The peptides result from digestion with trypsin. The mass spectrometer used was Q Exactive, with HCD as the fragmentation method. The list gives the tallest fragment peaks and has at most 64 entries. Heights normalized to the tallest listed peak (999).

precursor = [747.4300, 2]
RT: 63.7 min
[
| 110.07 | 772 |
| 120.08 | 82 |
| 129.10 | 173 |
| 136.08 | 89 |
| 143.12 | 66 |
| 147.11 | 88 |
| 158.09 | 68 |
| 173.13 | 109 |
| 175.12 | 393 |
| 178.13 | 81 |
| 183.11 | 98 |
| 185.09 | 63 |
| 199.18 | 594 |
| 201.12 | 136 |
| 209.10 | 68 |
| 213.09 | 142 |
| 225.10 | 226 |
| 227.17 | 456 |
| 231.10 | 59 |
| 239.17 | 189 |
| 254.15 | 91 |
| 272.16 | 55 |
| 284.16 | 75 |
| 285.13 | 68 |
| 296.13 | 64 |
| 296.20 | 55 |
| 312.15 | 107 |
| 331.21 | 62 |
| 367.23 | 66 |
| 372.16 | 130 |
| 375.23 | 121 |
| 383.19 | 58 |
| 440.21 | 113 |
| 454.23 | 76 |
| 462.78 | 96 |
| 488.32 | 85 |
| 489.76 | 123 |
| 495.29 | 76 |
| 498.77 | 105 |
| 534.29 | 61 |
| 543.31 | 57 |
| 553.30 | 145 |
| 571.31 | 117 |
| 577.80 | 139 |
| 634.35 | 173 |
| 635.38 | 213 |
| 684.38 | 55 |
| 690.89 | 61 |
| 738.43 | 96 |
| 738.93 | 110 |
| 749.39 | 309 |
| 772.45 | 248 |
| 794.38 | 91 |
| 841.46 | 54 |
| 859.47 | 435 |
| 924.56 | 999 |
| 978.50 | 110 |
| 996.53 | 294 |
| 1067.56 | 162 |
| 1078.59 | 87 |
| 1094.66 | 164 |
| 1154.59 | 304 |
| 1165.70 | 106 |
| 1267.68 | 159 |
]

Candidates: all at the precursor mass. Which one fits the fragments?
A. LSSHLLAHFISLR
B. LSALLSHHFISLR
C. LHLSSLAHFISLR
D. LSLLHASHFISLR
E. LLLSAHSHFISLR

Choice E, LLLSAHSHFISLR. Matched b and y ions per candidate: 8 for A, 11 for B, 7 for C, 10 for D and 16 for E.

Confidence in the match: very high
Ion assignments: 175.12 (y1), 375.23 (y3), 488.32 (y4), 772.45 (y6), 996.53 (y8), 498.77 (y8++), 1067.56 (y9), 534.29 (y9++), 1154.59 (y10), 577.80 (y10++), 1267.68 (y11), 634.35 (y11++), 690.89 (y12++), 227.17 (b2), 635.38 (b6), 859.47 (b8), 158.09 (y1-NH3), 841.46 (b8-H2O), 199.18 (a2), 738.43 (precursor-H2O++), 173.13 (internal LS-CO), 183.11 (internal LS-H2O), 201.12 (internal LS), 209.10 (internal AH), 225.10 (internal HS), 254.15 (internal LSA-H2O), 272.16 (internal LSA), 285.13 (internal HF), 296.13 (internal SAH), 372.16 (internal SHF), 110.07 (H immonium), 120.08 (F immonium), 738.93 (precursor-H2O++ M+1)